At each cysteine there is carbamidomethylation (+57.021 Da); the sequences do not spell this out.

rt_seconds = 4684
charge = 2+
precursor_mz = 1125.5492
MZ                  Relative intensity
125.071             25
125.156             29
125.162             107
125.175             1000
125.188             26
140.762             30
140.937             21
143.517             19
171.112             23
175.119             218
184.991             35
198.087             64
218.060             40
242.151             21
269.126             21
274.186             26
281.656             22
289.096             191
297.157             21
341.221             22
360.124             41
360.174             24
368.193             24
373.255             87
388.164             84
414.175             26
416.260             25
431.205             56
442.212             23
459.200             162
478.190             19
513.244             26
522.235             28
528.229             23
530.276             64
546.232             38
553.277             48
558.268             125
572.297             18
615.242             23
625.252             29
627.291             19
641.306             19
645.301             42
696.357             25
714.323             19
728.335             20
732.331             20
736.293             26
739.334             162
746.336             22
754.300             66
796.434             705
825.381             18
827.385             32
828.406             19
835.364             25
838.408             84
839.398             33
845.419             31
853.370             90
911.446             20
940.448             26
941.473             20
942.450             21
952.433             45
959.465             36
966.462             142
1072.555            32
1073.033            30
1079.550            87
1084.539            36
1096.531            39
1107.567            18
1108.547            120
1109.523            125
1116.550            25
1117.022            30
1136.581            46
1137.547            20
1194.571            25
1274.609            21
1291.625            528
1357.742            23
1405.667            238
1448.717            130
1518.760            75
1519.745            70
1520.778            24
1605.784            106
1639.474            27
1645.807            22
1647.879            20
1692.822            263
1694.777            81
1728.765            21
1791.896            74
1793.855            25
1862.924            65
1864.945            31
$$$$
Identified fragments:
m/z 175.119: y_1
m/z 553.277: y_4
m/z 739.334: y_6
m/z 838.408: y_7
m/z 966.462: y_8
m/z 1079.550: y_9
m/z 1194.571: y_10
m/z 1291.625: y_11
m/z 1405.667: y_12
m/z 1518.760: y_13
m/z 1605.784: y_14
m/z 1692.822: y_15
m/z 1791.896: y_16
m/z 1862.924: y_17
m/z 218.060: b_2
m/z 289.096: b_3
m/z 388.164: b_4
m/z 459.200: b_5
m/z 558.268: b_6
m/z 645.301: b_7
m/z 732.331: b_8
m/z 845.419: b_9
m/z 959.465: b_10
m/z 1274.609: y_11-NH3
m/z 627.291: b_7-H2O
m/z 714.323: b_8-H2O
m/z 1793.855: b_18-H2O
m/z 431.205: a_5
m/z 530.276: a_6
m/z 1116.550: precursor-H2O++
m/z 1117.022: precursor-NH3++
m/z 171.112: int. AV
m/z 242.151: int. IQ
Likeliest peptide: GCAVAVSSLNPDIQVGENYTR
Confidence: 99%
Chemical formula: C94H152N28O34S; Theoretical neutral mass: 2249.0746 Da; Precursor error: +4.1 ppm; Intensity explained: 44%; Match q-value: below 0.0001; Order not fixed by the main ion series: G1-C2, G16-E17, N18-T20

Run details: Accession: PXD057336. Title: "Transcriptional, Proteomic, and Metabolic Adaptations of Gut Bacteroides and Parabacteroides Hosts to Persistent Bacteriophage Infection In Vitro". Digested with trypsin. Acquisition: HCD on Orbitrap Exploris 480.